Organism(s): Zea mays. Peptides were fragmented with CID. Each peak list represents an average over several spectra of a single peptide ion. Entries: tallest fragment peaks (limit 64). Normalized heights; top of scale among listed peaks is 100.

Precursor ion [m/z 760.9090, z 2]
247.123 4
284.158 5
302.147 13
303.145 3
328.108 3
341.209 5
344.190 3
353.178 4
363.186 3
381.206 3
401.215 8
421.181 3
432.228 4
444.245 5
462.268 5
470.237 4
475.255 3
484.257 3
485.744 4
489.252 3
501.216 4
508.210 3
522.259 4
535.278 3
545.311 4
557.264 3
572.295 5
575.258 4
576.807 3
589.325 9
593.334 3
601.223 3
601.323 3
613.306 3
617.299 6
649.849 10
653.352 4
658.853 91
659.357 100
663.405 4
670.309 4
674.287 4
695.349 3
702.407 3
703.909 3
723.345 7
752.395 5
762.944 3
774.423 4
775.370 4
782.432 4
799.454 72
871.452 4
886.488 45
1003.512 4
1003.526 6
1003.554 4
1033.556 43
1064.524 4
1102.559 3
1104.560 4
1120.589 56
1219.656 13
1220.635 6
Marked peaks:
mz,ion
589.325,y5
702.407,y6
799.454,y7
886.488,y8
1033.556,y9
1120.589,y10
1219.656,y11
658.853,y12 2+
302.147,b3
401.215,b4
444.245,y4-NH3
572.295,y5-NH3
782.432,y7-NH3
601.323,y11-H2O 2+
649.849,y12-H2O 2+
470.237,b5-H2O
617.299,b6-H2O
752.395,precursor-NH3 2+
284.158,PVS internal
344.190,FPV internal
653.352,PLQNSI internal
303.145,b3 iso1
659.357,y12 2+ iso1
Interpretation: GFPVSFSPLQNSIK, very strong
Molecular formula: C71H109N17O20 | Theoretical neutral mass: 1519.8035 Da | Explained intensity: 76% | Cleavages seen: 8 of 13